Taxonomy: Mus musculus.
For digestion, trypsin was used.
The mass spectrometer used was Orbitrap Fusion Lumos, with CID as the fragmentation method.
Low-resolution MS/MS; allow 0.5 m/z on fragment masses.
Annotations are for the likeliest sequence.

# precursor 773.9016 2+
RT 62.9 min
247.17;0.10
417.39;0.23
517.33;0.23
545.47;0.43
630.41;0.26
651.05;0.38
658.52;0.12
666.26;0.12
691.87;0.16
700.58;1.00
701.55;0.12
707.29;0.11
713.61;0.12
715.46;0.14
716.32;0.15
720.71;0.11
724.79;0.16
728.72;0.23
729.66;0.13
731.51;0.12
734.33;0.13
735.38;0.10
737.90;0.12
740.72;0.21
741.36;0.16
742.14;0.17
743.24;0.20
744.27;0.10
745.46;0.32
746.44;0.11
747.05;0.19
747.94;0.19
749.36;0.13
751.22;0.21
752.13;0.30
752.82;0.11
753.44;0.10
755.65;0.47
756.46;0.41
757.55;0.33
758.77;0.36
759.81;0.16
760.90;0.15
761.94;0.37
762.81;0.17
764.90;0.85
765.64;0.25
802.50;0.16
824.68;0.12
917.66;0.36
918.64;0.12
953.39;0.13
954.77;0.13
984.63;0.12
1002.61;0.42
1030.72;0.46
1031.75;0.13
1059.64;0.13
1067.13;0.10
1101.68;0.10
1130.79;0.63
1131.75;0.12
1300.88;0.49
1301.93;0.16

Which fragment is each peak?
247.17: y2 | 417.39: y4 | 517.33: b5 | 545.47: y6 | 630.41: b6 | 658.52: y7 | 745.46: y8 | 746.44: y8 iso1 | 764.90: p-H2O++ | 802.50: b8 | 917.66: y10 | 918.64: y10 iso1 | 984.63: b10-H2O | 1002.61: b10 | 1030.72: y11 | 1031.75: y11 iso1 | 1059.64: b11 | 1130.79: b12 | 1131.75: b12 iso1 | 1300.88: b14 | 1301.93: b14 iso1

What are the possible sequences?
1. TTTNVLGDSLGAGIVE (very high, 99%)

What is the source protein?
Excitatory amino acid transporter 1 (Slc1a3, P56564), residues 480 to 495.

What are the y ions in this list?
y2, y4, y6, y7, y8, y10 and y11.